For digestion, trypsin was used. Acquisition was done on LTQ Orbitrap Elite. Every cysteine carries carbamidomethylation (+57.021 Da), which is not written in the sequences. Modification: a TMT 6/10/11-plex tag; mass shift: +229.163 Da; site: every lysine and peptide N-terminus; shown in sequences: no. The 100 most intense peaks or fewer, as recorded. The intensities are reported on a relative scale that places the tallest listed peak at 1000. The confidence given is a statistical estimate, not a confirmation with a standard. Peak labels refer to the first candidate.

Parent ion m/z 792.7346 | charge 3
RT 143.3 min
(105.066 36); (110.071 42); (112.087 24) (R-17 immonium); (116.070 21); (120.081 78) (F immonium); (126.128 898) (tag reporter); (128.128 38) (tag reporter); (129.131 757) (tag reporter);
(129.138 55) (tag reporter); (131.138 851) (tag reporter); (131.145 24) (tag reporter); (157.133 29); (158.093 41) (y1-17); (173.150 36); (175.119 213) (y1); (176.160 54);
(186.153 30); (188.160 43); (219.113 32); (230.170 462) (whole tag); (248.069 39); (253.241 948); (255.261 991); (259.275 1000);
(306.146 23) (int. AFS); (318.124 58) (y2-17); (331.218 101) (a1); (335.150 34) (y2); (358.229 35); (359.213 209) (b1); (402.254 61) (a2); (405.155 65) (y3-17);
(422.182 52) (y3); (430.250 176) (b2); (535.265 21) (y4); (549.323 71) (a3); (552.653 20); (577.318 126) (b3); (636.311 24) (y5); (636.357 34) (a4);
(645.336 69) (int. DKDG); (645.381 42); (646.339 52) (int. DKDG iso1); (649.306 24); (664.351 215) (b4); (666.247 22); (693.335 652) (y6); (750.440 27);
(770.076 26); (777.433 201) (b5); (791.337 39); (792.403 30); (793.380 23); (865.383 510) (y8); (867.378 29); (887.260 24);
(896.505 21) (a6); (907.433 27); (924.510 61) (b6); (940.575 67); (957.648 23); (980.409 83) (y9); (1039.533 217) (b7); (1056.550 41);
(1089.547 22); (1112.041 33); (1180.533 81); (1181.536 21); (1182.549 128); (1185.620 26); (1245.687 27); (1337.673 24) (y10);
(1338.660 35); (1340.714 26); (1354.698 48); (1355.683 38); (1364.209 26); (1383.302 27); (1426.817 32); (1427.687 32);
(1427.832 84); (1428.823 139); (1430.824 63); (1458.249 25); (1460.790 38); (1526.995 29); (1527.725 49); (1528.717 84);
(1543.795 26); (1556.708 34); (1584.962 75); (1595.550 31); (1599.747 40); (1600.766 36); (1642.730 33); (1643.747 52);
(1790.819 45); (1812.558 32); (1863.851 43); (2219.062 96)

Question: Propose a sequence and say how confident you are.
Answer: EAFSLFDKDGDGTISCR (confidence 0.99)

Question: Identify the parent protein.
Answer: Sulfhydryl light chain (MGAL_10B003927, A0A8B6DJ63), residues 26 to 42.

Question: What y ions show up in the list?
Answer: y1, y2, y3, y4, y5, y6, y8, y9 and y10.

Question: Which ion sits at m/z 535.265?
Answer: m/z 535.265 is y4: the last 4 residues (ISCR), charge 1+.

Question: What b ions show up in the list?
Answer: b1, b2, b3, b4, b5, b6 and b7.